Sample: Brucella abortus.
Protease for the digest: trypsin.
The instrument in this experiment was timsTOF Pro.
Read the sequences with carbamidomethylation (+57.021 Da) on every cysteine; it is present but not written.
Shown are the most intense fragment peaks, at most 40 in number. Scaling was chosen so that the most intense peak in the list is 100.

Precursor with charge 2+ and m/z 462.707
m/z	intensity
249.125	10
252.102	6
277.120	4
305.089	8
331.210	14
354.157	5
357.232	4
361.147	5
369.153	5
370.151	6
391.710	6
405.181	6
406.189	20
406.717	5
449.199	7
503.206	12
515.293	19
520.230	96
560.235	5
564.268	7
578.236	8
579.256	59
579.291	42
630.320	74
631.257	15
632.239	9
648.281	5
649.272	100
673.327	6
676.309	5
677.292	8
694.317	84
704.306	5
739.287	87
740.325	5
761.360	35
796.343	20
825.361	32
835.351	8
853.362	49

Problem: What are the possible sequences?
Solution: AGFENCRA (very strong)

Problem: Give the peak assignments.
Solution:
mz,ion
252.102,y4-NH3++
405.181,b4
406.189,y3
503.206,y4-NH3
520.230,y4
631.257,y5-H2O
632.239,y5-NH3
649.272,y5
796.343,y6
835.351,b7
853.362,y7

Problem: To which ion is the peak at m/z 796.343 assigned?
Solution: m/z 796.343 represents y6, namely the last 6 residues (FENCRA), charge 1+.

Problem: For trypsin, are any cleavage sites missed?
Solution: Missed after R7; count 1.